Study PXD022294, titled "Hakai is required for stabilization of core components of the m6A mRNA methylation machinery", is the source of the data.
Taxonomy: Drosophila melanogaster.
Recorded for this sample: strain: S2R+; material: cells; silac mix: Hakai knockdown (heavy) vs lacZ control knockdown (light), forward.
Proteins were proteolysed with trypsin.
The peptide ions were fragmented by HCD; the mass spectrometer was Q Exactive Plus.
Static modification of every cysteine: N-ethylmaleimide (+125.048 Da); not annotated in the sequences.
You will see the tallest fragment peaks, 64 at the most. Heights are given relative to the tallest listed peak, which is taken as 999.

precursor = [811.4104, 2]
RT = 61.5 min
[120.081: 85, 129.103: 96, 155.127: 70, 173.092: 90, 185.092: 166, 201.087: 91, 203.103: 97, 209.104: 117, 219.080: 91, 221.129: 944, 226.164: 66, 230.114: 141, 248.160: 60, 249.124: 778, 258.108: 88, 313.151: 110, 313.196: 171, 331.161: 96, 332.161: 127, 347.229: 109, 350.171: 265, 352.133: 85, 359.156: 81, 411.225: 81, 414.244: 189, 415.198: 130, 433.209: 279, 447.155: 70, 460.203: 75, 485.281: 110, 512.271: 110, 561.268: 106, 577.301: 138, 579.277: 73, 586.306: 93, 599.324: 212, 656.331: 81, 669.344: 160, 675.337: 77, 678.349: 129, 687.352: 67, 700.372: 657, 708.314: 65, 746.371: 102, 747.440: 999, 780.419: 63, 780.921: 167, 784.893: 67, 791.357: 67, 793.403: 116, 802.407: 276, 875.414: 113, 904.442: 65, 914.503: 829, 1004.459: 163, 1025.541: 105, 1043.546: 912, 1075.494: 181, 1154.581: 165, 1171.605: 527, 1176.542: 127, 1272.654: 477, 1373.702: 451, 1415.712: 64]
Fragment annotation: 155.127 y1+ +K[Label:13C(6)15N(2)]; 226.164 y2+ +A; 313.196 y3+ +S; 414.244 y4+ +T; 485.281 y5+ +A; 599.324 y6+ +N; 700.372 y7+ +T; 914.503 y9+ +TI; 1043.546 y10+ +E; 1171.605 y11+ +Q; 586.306 y11++; 1272.654 y12+ +T; 1373.702 y13+ +T; 687.352 y13++; 249.124 b2+ +TF; 350.171 b3+ +T; 579.277 b5+ +TQ; 708.314 b6+ +E; 1025.541 y10-H2O+; 1154.581 y11-NH3+; 577.301 y11-H2O++; 678.349 y13-H2O++; 332.161 b3-H2O+; 433.209 b4-H2O+; 561.268 b5-H2O+; 791.357 b7-H2O+; 904.442 b8-H2O+; 221.129 a2+; 802.407 p-H2O++; 173.092 internal AT; 185.092 internal TT-H2O; 203.103 internal TT; 230.114 internal TQ; 258.108 internal QE; 313.151 internal TTQ-H2O; 331.161 internal TTQ; 359.156 internal TQE; 460.203 internal TTQE; 120.081 F immonium
Hits:
- TFTTQETITNATSAK[Label:13C(6)15N(2)], 0.99
Molecular formula: C62[13C]6H112N16[15N]2O27
Calculated monoisotopic mass: 1620.8086 Da
Precursor error: -1.5 ppm
Matched intensity: 73%
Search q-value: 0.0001
From protein: Glucose-6-phosphate isomerase (Pgi, P52029)
Residues: 216-230